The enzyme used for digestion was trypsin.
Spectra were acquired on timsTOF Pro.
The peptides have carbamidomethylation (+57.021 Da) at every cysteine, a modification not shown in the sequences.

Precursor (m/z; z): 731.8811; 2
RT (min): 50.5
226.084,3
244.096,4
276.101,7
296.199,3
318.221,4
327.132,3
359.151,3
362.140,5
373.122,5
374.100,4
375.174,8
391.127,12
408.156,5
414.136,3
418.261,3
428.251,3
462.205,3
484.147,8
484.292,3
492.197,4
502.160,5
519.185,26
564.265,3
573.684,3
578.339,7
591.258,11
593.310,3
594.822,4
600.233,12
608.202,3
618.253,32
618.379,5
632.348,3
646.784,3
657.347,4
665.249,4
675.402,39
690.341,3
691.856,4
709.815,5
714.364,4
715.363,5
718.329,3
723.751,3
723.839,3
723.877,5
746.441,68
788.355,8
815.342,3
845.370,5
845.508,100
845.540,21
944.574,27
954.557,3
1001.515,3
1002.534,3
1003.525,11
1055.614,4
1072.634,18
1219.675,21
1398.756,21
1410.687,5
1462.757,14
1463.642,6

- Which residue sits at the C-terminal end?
  K (lysine).

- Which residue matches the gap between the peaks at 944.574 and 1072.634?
  Observed difference: 128.060. Matching residue: glutamine (Q). Residue mass: 128.059.

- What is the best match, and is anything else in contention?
  DQM(ox)QVVAGSLTLGK - 0.99

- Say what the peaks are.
  y4 at 418.261 | y6 at 618.379 | y7 at 675.402 | y8 at 746.441 | y9 at 845.508 | y10 at 944.574 | y11 at 1072.634 | y12 at 1219.675 | b2 at 244.096 | b3 at 391.127 | b4 at 519.185 | b5 at 618.253 | b7 at 788.355 | b8 at 845.370 | y11-NH3 at 1055.614 | b2-H2O at 226.084 | b3-CH4SO at 327.132 | b3-H2O at 373.122 | b3-NH3 at 374.100 | b4-NH3 at 502.160 | prec at 1462.757 | int QM(ox) at 276.101

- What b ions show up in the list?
  b2, b3, b4, b5, b7 and b8.

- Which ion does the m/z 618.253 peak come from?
  m/z 618.253 is assigned as b5, that is, the first 5 residues (DQMQV), charge 1+.

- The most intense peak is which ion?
  Identity of m/z 845.508: y9 - the last 9 residues (VAGSLTLGK), charge 1+.

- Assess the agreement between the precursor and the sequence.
  The m/z calculates to 731.8821, so the error is -1.4 ppm.